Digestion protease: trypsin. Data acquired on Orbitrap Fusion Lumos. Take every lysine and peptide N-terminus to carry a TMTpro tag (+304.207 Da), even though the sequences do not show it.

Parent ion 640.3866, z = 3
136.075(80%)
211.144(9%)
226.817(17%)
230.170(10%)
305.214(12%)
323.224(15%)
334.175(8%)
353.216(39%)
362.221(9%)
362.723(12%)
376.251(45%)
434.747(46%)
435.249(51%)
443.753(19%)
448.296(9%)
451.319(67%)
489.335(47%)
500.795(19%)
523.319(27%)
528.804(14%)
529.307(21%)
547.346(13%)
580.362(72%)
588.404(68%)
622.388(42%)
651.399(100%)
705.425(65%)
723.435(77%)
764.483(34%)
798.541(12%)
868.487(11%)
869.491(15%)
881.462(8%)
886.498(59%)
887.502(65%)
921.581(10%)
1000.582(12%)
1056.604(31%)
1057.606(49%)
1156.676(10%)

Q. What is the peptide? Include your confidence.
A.
  AFVTYLGVIAEK: firm

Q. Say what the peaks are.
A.
451.319  y1+
580.362  y2+
651.399  y3+
764.483  y4+
376.251  b1+
523.319  b2+
622.388  b3+
723.435  b4+
886.498  b5+
1056.604  b7+
705.425  b4-H2O+
868.487  b5-H2O+
334.175  internal-YLG
136.075  Imm-Y
305.214  tag ion
887.502  b5+ isotope

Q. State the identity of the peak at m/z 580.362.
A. That's y2+ at m/z 580.362, in other words the last 2 residues (EK), charge 1+.